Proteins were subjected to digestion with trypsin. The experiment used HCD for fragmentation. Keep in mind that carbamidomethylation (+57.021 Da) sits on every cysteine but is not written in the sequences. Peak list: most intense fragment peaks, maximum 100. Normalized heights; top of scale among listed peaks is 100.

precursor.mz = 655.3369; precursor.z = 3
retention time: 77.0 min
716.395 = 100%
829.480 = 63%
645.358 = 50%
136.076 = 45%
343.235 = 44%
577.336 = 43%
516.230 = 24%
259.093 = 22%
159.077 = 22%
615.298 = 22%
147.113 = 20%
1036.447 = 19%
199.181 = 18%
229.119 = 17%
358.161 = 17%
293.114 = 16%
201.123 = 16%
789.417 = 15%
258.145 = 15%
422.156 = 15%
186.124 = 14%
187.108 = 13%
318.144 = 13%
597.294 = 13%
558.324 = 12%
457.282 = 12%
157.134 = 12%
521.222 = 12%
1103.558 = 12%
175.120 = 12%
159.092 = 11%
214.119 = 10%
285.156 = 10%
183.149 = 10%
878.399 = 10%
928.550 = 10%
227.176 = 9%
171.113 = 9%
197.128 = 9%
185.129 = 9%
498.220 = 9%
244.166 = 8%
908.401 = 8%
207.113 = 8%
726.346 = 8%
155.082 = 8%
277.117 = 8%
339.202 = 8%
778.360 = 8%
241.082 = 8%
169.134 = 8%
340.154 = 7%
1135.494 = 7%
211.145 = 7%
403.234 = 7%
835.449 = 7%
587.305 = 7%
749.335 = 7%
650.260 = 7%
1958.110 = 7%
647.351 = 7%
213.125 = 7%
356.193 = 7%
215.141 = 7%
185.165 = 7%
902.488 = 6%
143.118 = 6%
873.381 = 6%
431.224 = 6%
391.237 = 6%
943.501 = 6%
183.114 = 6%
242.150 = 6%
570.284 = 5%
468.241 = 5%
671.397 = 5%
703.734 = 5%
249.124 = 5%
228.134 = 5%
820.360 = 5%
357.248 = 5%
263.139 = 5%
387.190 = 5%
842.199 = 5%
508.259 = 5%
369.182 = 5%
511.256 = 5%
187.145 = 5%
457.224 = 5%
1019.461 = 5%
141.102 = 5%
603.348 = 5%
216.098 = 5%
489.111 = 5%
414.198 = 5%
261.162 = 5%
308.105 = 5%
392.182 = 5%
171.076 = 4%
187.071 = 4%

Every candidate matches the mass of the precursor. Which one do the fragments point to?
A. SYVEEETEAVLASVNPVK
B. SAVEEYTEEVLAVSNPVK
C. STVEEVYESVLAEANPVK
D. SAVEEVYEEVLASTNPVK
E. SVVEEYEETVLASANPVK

D, namely SAVEEVYEEVLASTNPVK.

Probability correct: 99%
Ion assignments:
716.395 y(7)
829.480 y(8)
645.358 y(6)
136.076 Imm-Y
343.235 y(3)
516.230 b(5)
259.093 int. EE
159.077 b(2)
615.298 b(6)
147.113 y(1)
1036.447 b(9)
229.119 int. VE
358.161 int. VEE
293.114 int. YE
201.123 int. VE-CO
789.417 y(14) 2+
258.145 b(3)
422.156 int. YEE
597.294 b(6)-H2O
558.324 y(5)
457.282 y(4)
157.134 int. LA-CO
521.222 int. EEVY
928.550 y(9)
171.113 int. AV
197.128 int. PV
185.129 int. LA
498.220 b(5)-H2O
778.360 b(7)
241.082 int. EE-H2O
169.134 int. PV-CO
340.154 int. VEE-H2O
587.305 a(6)
143.118 int. AV-CO
263.139 int. VY
387.190 b(4)
369.182 b(4)-H2O
216.098 int. TN
392.182 int. EVY